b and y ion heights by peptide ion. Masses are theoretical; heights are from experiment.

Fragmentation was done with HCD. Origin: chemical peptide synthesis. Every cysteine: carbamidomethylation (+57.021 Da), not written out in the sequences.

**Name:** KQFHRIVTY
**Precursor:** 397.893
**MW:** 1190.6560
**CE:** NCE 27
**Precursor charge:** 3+
m/z;height %;annotation
182.081;100;y1
257.161;3;b2
283.129;34;y2
326.195;6;y5++
349.198;14;b5++
405.740;22;b6++
455.275;67;b7++
505.798;58;b8++
651.382;3;y5

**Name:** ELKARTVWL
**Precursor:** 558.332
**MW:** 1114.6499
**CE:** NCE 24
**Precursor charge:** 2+
m/z;height %;annotation
132.102;20;y1
243.134;15;b2
318.181;94;y2
371.229;3;b3
399.745;5;b7++
417.250;3;y3
437.269;95;y7++
442.266;6;b4
492.785;91;b8++
493.811;100;y8++
518.297;3;y4
674.398;15;y5
699.415;5;b6
745.436;73;y6
798.483;64;b7
873.531;52;y7
984.562;15;b8

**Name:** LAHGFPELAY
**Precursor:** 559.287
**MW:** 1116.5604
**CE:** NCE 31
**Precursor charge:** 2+
m/z;height %;annotation
182.081;100;y1
185.128;7;b2
253.118;50;y2
312.169;5;b6++
322.187;8;b3
366.202;2;y3
376.690;15;b7++
379.209;8;b4
433.232;18;b8++
468.751;3;b9++
526.277;43;b5
592.298;2;y5
623.330;2;b6
752.373;57;b7
865.457;36;b8
936.494;21;b9

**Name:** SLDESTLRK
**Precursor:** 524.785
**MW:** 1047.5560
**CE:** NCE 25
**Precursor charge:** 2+
m/z;height %;annotation
147.113;8;y1
201.123;41;b2
303.214;5;y2
316.150;21;b3
367.214;12;y6++
416.298;4;y3
424.727;48;y7++
445.193;5;b4
451.733;4;b8++
481.269;17;y8++
517.346;11;y4
604.378;30;y5
733.420;28;y6
848.447;100;y7
902.458;9;b8
961.531;1;y8

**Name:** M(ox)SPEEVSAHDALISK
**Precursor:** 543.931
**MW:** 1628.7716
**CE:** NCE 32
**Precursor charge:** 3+
m/z;height %;annotation
147.113;36;y1
234.145;75;y2
235.075;75;b2
332.127;2;b3
347.229;19;y3
392.222;25;y7++
427.740;6;y8++
460.313;6;y4
471.256;28;y9++
520.790;23;y10++
531.350;19;y5
585.312;31;y11++
590.213;2;b5
646.377;31;y6
649.833;38;y12++
698.359;100;y13++
741.875;9;y14++
783.436;27;y7
854.473;14;y8
941.505;42;y9
1040.573;12;y10
1169.616;12;y11
1298.659;6;y12

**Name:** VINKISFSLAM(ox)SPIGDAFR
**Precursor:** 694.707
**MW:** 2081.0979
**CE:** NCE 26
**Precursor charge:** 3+
m/z;height %;annotation
175.119;2;y1
213.160;13;b2
322.187;6;y2
327.203;6;b3
388.208;42;y7++
393.224;8;y3
431.725;19;y8++
445.261;6;b8++
455.298;11;b4
501.803;8;b9++
505.242;9;y9++
508.251;4;y4
537.321;21;b10++
540.761;11;y10++
565.273;30;y5
597.303;4;y11++
610.839;9;b11++
654.355;9;b12++
655.414;8;b6
678.357;11;y6
775.410;100;y7
845.448;2;b16++
862.442;64;y8
889.514;17;b8
935.480;11;y17++
1002.598;15;b9
1009.477;28;y9
1073.635;17;b10
1080.514;9;y10
1220.671;6;b11
1307.703;8;b12

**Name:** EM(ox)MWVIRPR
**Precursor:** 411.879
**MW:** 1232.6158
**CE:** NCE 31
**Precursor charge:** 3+
m/z;height %;annotation
175.119;4;y1
214.640;2;y3++
271.182;8;y4++
272.172;7;y2
277.085;1;b2
320.716;35;y5++
413.756;61;y6++
428.273;2;y3
479.276;100;y7++
541.357;6;y4
552.794;3;y8++
640.425;8;y5
826.505;2;y6

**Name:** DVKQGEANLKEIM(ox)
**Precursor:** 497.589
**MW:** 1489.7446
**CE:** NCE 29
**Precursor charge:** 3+
m/z;height %;annotation
166.053;100;y1
215.103;35;b2
279.137;22;y2
325.183;7;y5++
329.164;10;b6++
343.198;4;b3
364.682;6;b7++
382.205;9;y6++
408.180;6;y3
417.723;4;y7++
421.704;4;b8++
471.256;17;b4
478.246;9;b9++
528.278;10;b5
536.275;77;y4
542.293;6;b10++
606.815;46;b11++
638.832;75;y11++
649.359;65;y5
657.320;38;b6
663.357;19;b12++
688.366;3;y12++
728.357;17;b7
763.402;38;y6
834.439;17;y7
842.400;19;b8
955.484;6;b9

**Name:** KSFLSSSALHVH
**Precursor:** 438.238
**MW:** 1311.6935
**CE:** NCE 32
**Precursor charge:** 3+
m/z;height %;annotation
156.077;100;y1
196.606;18;y3++
216.134;10;b2
253.148;17;y4++
255.145;63;y2
282.163;2;b5++
288.666;14;y5++
332.182;17;y6++
363.203;28;b3
375.698;7;y7++
392.204;83;y3
419.214;7;y8++
475.756;4;y9++
476.287;25;b4
505.288;49;y4
563.319;11;b5
576.325;34;y5
650.351;11;b6
663.357;34;y6
737.383;10;b7
750.389;24;y7
808.420;11;b8
837.421;45;y8
921.504;4;b9
950.505;13;y9

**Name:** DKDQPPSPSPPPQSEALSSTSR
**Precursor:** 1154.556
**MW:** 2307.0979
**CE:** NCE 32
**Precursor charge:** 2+
m/z;height %;annotation
175.119;2;y1
244.129;2;b2
262.151;2;y2
359.156;4;b3
363.199;2;y3
450.231;3;y4
487.215;9;b4
537.263;5;y5
584.267;6;b5
630.315;3;y12++
650.347;3;y6
678.841;15;y13++
681.320;2;b6
721.384;5;y7
768.352;8;b7
770.884;2;y15++
850.427;2;y8
862.926;3;y17++
911.453;100;y18++
937.458;3;y9
952.437;12;b9
1049.490;1;b10
1097.043;3;y21++
1146.543;14;b11
1162.570;5;y11
1259.623;8;y12
1356.675;32;y13
1443.707;3;y14
1540.760;22;y15
1627.792;3;y16
1724.845;11;y17
1821.898;10;y18